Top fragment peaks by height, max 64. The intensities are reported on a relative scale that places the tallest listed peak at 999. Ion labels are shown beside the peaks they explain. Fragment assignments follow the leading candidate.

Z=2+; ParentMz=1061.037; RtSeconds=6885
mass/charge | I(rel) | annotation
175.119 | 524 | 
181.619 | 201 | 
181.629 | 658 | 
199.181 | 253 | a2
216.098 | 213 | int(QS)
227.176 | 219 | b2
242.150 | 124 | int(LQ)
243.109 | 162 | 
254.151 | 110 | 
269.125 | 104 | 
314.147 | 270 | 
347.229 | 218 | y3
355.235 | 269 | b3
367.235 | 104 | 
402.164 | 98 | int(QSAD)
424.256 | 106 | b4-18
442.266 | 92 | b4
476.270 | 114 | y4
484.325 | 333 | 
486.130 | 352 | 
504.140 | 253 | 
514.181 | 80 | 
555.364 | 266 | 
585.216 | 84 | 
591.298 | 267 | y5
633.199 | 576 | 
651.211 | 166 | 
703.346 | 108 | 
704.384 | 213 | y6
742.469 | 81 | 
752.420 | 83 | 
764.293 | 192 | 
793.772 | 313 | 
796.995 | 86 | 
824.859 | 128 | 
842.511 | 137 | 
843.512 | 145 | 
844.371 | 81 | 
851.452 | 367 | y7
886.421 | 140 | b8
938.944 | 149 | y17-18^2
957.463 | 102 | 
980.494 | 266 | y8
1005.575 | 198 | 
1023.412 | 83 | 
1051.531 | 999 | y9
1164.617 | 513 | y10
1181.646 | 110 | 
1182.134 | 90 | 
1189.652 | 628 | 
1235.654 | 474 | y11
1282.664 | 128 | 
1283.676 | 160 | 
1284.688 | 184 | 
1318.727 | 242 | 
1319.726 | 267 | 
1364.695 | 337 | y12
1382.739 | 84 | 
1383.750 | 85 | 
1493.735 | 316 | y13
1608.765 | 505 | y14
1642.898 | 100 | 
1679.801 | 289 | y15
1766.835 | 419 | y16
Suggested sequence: LLQSADEEAIAEFLDESLK
Assignment confidence: near certain
Formula: C93H149N21O35 | Monoisotopic mass: 2120.0525 Da | Cleavages seen: 15 of 18 | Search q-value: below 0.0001 | Precursor neutral mass: 2120.059 Da | Order taken from the database: S17-K19
Apparently also in the isolation window: NQAFIEMNTEEAANTMVNYYTSVAPVLR, charge 3, m/z 1059.51; its peaks: y1 175.119, b2 243.109, b3 314.147, y4 484.325, y5 555.364, b6 703.346, y8 842.511, y9 1005.575

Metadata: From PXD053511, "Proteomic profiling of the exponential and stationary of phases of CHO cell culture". The material is from Cricetulus griseus. Sample details: strain: CHO-K1GS (non-antibody producing); material: cell pellet; medium: CD FortiCHO with 4 mM L-glutamine; treatment: cycloheximide before harvest; dose: 100 µg/ml for 5 min; time: 96 h (exponential phase). The digestion used trypsin. Data were collected with HCD fragmentation on Orbitrap Eclipse.